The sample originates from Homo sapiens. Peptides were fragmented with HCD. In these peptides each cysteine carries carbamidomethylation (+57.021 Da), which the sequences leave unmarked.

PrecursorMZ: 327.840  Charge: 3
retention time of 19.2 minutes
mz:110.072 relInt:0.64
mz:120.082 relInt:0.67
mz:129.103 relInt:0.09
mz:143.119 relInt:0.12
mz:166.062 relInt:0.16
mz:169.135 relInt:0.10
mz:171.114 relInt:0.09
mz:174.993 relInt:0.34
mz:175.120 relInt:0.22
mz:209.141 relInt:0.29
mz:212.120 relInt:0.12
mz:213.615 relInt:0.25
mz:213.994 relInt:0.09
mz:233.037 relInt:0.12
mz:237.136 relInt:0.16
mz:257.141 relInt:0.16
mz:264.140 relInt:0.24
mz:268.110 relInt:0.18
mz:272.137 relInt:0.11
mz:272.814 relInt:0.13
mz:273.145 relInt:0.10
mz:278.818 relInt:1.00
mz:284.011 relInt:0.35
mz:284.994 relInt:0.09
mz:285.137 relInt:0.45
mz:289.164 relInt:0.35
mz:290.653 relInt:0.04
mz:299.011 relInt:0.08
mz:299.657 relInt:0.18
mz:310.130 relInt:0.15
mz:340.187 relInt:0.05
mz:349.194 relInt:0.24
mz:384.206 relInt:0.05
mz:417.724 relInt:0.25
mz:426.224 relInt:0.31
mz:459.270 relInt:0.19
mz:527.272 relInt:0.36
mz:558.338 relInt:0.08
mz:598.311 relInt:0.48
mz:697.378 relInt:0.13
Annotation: 175.120 -> y1; 289.164 -> y2; 426.224 -> y3; 213.615 -> y3++; 527.272 -> y4; 264.140 -> y4++; 598.311 -> y5; 299.657 -> y5++; 697.378 -> y6; 349.194 -> y6++; 417.724 -> y7++; 278.818 -> y7+++; 285.137 -> b2; 384.206 -> b3; 272.137 -> y2-NH3; 290.653 -> y5-H2O++; 340.187 -> y6-H2O++; 257.141 -> a2; 143.119 -> int VA-CO; 171.114 -> int VA; 209.141 -> int HV-CO; 237.136 -> int HV; 110.072 -> immonium H; 120.082 -> immonium F
Potential peptides:
1) FHVATHNR, probability 99%
PTMs: none
Molecular formula: C43H64N16O11
Monoisotopic mass: 980.4940 Da
Observed mass: 980.498 Da
Order not fixed by the main ion series: none